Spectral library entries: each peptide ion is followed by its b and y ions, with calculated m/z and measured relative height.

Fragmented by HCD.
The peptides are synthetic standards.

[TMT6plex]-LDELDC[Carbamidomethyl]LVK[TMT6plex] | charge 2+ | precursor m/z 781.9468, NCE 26
815.435; 999 <b5> / 748.459; 949 <y4> / 376.276; 709 <y1>
458.281; 669 <b2> / 1105.612; 370 <y7> / 1187.618; 320 <b8>
343.254; 260 <b1> / 587.324; 240 <b3> / 475.344; 220 <y2>
863.486; 210 <y5> / 1220.639; 200 <y8> / 700.408; 190 <b4>
976.570; 190 <y6> / 1088.550; 190 <b7> / 975.465; 100 <b6>
588.428; 80 <y3>

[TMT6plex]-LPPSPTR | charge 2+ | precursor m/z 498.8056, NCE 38
654.357; 999 <y6> / 343.254; 739 <b1> / 175.119; 360 <y1>
624.392; 180 <b4> / 557.304; 130 <y5> / 327.682; 90 <y6 2+>
373.219; 40 <y3> / 440.307; 30 <b2> / 460.251; 30 <y4>
279.156; 20 <y5 2+>

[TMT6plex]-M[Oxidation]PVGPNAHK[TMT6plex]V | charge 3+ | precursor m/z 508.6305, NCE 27
475.344; 999 <y2> / 306.705; 768 <y3 2+> / 612.403; 719 <y3>
447.772; 427 <y6 2+> / 525.274; 414 <b8 2+> / 574.343; 414 <y9 2+>
573.327; 402 <b3> / 630.348; 402 <b4> / 912.481; 292 <b7>
476.282; 268 <y7 2+> / 342.224; 256 <y4 2+> / 377.206; 183 <b1>
841.444; 158 <b6> / 797.483; 85 <y5> / 683.440; 73 <y4>

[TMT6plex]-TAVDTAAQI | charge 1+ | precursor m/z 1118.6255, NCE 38
616.350; 999 <b4> / 402.255; 539 <b2> / 717.398; 410 <b5>
331.218; 350 <b1> / 788.435; 340 <b6> / 501.323; 290 <b3>
859.472; 190 <b7> / 987.531; 60 <b8> / 260.160; 20 <y2>

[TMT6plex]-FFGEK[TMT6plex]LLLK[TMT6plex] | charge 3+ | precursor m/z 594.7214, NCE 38
376.276; 999 <y1> / 703.944; 939 <b8 2+> / 703.463; 879 <y8 2+>
647.402; 729 <b7 2+> / 489.360; 649 <y2> / 590.860; 649 <b6 2+>
629.929; 569 <y7 2+> / 377.239; 519 <b1> / 536.897; 519 <y5 2+>
602.444; 440 <y3> / 534.318; 410 <b5 2+> / 710.371; 300 <b4>
715.528; 250 <y4> / 524.307; 170 <b2> / 601.418; 130 <y6 2+>

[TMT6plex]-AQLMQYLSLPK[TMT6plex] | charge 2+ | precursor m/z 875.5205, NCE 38
473.328; 999 <y2> / 429.266; 370 <b2> / 542.350; 260 <b3>
801.449; 230 <b5> / 301.207; 180 <b1> / 673.390; 160 <b4>
964.512; 140 <b6> / 376.276; 110 <y1> / 1077.596; 110 <b7>
1164.628; 100 <b8> / 586.413; 80 <y3> / 786.529; 60 <y5>
949.592; 50 <y6> / 1208.691; 20 <y8> / 1277.713; 20 <b9>

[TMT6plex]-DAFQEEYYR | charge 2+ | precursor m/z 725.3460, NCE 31
949.446; 999 <b6> / 1105.495; 689 <y8> / 175.119; 599 <y1>
345.197; 569 <b1> / 1112.510; 539 <b7> / 820.404; 519 <b5>
501.246; 490 <y3> / 630.288; 430 <y4> / 691.361; 370 <b4>
563.303; 340 <b3> / 416.234; 260 <b2> / 1034.458; 240 <y7>
1275.573; 240 <b8> / 887.389; 140 <y6> / 759.331; 110 <y5>
338.182; 80 <y2>

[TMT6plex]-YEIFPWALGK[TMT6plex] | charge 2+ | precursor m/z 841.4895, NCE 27
782.429; 999 <b4> / 900.550; 909 <y6> / 635.360; 709 <b3>
522.276; 649 <b2> / 433.297; 539 <y2> / 393.234; 340 <b1>
546.381; 290 <y3> / 1047.619; 270 <y7> / 376.276; 200 <y1>
617.418; 200 <y4> / 803.498; 130 <y5> / 1160.703; 110 <y8>
1136.598; 80 <b7> / 1065.561; 50 <b6> / 450.779; 40 <y6 2+>
524.313; 30 <y7 2+> / 1306.703; 20 <b9>

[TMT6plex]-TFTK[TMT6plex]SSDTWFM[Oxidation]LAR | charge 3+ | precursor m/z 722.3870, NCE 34
613.345; 999 <b7 2+> / 175.119; 480 <y1> / 663.869; 310 <b8 2+>
756.909; 310 <b9 2+> / 830.443; 210 <b10 2+> / 331.218; 160 <b1>
468.800; 130 <b4 2+> / 903.960; 100 <b11 2+> / 512.316; 80 <b5 2+>
555.832; 80 <b6 2+> / 478.286; 70 <b2> / 940.471; 70 <y7>
246.156; 50 <y2> / 359.240; 50 <y3> / 579.334; 40 <b3>
960.503; 40 <b12 2+> / 996.021; 40 <b13 2+> / 917.972; 30 <y13 2+>
653.344; 20 <y5>